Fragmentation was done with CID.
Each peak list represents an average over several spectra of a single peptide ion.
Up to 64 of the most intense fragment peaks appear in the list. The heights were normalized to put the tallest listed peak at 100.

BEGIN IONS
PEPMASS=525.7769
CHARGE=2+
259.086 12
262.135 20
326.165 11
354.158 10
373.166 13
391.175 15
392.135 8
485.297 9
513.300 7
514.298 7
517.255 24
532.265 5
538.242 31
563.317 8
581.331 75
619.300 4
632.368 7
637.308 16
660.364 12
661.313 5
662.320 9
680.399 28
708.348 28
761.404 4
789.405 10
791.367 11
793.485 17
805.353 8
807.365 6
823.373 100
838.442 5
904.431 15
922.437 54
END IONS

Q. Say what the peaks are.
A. 823.373 (y7); 922.437 (y8); 538.242 (y4); 708.348 (y6); 517.255 (precursor-NH3²⁺); 262.135 (y2); 637.308 (y5); 391.175 (y3); 904.431 (b8); 373.166 (y3-H2O); 660.364 (b6); 326.165 (b3-NH3); 789.405 (b7); 485.297 (a5); 805.353 (y7-H2O); 392.135 (int(FED)); 632.368 (a6); 513.300 (b5); 761.404 (a7); 619.300 (y5-H2O)

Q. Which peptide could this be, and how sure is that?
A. KVDAVFEDK (99%)

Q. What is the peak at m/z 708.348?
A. Ion y6 is the peak at m/z 708.348: the last 6 residues (AVFEDK), charge 1+.

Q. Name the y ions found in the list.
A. y2, y3, y4, y5, y6, y7 and y8.